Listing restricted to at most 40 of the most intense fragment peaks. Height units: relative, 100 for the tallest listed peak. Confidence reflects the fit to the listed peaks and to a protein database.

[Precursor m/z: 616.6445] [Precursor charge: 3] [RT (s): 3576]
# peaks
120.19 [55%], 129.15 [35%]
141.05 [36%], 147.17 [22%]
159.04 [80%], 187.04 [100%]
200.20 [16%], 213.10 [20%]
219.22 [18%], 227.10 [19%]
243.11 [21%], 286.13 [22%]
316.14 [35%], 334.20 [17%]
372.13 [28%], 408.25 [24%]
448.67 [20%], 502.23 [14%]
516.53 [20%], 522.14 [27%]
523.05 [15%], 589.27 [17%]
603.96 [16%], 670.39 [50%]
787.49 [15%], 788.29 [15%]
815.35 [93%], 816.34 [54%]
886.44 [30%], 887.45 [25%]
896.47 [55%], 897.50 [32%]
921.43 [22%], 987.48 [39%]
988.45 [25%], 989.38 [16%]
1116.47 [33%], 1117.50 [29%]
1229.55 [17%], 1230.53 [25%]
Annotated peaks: 147.17 [y1]; 502.23 [y4]; 589.27 [y5]; 815.35 [y7]; 408.25 [y7++]; 886.44 [y8]; 987.48 [y9]; 1116.47 [y10]; 1229.55 [y11]; 187.04 [b2]; 286.13 [b3]; 129.15 [y1-H2O]; 159.04 [a2]; 120.19 [imm. F]; 816.34 [y7 isotope]; 988.45 [y9 isotope]; 1117.50 [y10 isotope]
Interpretation: GEVFSVLETAPESHAFK (prob. 0.99)
PTMs: none
Mass error: +0.8 ppm
Explained intensity: 55%
Backbone bonds with an ion: 10 of 16
Residues the ladder does not order: G1-E2, F4-V6, P11-E12, H14-F16

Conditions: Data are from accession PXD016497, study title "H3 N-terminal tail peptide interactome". The sample was sourced from Xenopus laevis. The study asks why the histone variant H3.3, and in particular its serine 31, is required for Xenopus gastrulation. Biotinylated H3.3 N-terminal tail peptides (wild type, S31A, phospho-mimic S31D) were used as baits in pull-downs from interphase or mitotic Xenopus egg extracts to identify proteins attracted or repelled by the S31 change. Sample details: material: egg extract; extract: biotinylated H3.3 N-terminal tail peptide pull-down, streptavidin beads. The digesting enzyme was trypsin. Measured on Orbitrap Fusion (HCD). The fragment scans are low resolution (about ±0.5 m/z).